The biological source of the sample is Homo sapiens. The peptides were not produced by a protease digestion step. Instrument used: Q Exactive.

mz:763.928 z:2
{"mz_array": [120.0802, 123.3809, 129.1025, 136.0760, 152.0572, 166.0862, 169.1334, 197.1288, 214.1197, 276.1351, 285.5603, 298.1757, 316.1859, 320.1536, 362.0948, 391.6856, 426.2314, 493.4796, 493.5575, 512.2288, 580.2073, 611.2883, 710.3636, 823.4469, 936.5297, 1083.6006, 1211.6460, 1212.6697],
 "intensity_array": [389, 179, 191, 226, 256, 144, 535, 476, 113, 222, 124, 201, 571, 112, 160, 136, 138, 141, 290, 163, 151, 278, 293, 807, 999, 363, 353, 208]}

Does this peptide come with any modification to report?
The answer is no.

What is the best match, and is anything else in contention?
NPYHVVILFQPVT (prob. 99%)

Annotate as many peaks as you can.
120.0802 -> immonium F; 136.0760 -> immonium Y; 169.1334 -> internal PV-CO; 197.1288 -> internal PV; 276.1351 -> internal FQ; 298.1757 -> y3-H2O; 316.1859 -> y3; 426.2314 -> y4-H2O; 512.2288 -> b4; 611.2883 -> b5; 710.3636 -> b6; 823.4469 -> b7; 936.5297 -> b8; 1083.6006 -> b9; 1211.6460 -> b10

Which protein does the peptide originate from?
Lipolysis-stimulated lipoprotein receptor (LSR, Q86X29), residues 96 to 108.